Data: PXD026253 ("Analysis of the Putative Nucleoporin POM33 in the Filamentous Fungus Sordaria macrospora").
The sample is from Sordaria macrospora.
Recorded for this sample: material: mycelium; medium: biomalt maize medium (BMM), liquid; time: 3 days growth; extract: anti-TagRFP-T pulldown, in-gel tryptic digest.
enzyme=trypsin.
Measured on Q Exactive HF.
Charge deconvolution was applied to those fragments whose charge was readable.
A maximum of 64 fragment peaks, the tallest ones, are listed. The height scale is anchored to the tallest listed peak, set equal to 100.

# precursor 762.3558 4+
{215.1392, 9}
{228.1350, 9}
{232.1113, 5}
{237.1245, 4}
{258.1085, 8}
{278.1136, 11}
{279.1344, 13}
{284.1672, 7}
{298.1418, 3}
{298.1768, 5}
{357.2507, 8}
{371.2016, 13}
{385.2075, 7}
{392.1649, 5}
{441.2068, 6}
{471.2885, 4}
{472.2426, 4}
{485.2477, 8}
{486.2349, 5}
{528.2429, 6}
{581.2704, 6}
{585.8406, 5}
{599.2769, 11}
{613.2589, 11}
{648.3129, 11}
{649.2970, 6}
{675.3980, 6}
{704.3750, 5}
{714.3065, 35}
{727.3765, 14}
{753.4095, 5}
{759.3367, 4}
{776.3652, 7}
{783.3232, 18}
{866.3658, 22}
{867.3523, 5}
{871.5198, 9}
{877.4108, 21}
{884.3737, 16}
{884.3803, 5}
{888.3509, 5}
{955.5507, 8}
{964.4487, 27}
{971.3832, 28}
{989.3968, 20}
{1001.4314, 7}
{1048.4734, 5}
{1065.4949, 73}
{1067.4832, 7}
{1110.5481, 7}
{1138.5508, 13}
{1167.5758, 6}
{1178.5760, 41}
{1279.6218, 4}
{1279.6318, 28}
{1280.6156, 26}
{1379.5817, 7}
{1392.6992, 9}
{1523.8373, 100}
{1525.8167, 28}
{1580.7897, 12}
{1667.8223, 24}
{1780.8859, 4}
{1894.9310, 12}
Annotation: {"284.1672": "y2 +HK", "371.2016": "y3 +S", "485.2477": "y4 +N", "648.3129": "y5 +Y", "776.3652": "y6 +Q", "877.4108": "y7 +T", "964.4487": "y8 +S", "1065.4949": "y9 +T", "1178.5760": "y10 +L", "1279.6318": "y11 +T", "1392.6992": "y12 +L", "1580.7897": "y14 +ST", "1667.8223": "y15 +S", "1780.8859": "y16 +L", "1894.9310": "y17 +N", "441.2068": "b4", "528.2429": "b5 +S", "599.2769": "b6 +A", "714.3065": "b7 +D", "888.3509": "b8 +C(+71.04)", "989.3968": "b9 +T", "1379.5817": "b12 +YNL", "759.3367": "y6-NH3", "1048.4734": "y9-NH3", "581.2704": "b6-H2O", "971.3832": "b9-H2O", "215.1392": "int(TL)", "228.1350": "int(NL)", "278.1136": "int(YN)", "613.2589": "int(PQNSAD)"}
Putative peptide: TPQNSADC(+71.04)TYNLSSTLTLTSTQYNSHK
Estimated confidence: 90%
Calculated monoisotopic mass: 3045.3986 Da | Error: -1.5 ppm | Bond coverage: 21 of 26 | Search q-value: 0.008 | Neutral mass: 3045.394 Da